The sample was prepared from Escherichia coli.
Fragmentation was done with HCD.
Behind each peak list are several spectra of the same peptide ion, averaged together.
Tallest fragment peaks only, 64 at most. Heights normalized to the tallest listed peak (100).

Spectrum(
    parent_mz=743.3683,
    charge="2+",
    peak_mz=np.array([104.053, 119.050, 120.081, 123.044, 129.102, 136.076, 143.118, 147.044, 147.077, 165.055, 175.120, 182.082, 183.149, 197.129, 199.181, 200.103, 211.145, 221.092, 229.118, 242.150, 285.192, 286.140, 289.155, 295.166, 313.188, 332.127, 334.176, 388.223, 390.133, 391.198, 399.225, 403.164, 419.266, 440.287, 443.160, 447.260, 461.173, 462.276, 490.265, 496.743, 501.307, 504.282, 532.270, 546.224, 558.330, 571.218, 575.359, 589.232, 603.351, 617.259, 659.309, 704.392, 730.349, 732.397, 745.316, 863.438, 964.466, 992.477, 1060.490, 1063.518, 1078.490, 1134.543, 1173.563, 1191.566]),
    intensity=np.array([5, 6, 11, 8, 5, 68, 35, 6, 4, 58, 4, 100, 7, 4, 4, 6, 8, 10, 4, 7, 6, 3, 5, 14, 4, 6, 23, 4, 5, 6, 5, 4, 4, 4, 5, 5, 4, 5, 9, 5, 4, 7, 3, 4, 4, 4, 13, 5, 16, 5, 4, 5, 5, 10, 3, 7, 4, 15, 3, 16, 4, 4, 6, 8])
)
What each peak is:
  182.08 y1
  295.17 y2
  221.09 b2
  334.18 b3
  447.26 b4
  504.28 b5
  603.35 b6
  732.40 b7
  863.44 b8
  992.48 b9
  1063.52 b10
  1134.54 b11
  1191.57 b12
  1173.56 b12-H2O
  419.27 a4
  575.36 a6
  704.39 a7
  200.10 internal AAG
  229.12 internal VE
  242.15 internal AGI
  286.14 internal GVE
  313.19 internal AAGI
  332.13 internal MEA
  390.13 internal EME
  399.23 internal LGVE
  403.16 internal MEAA
  461.17 internal EMEA
  104.05 Imm-M
  136.08 Imm-Y
Candidate: YGILGVEMEAAGIY
Conf.: 0.99
Calculated mass: 1484.7221 Da
Explained intensity: 60%
Bonds covered: 12 of 13
From protein: Purine nucleoside phosphorylase DeoD-type (deoD, P0ABP8)
Location: 174-187
Protein's organism: Escherichia coli
Order not shown by the fragments: Y1-G2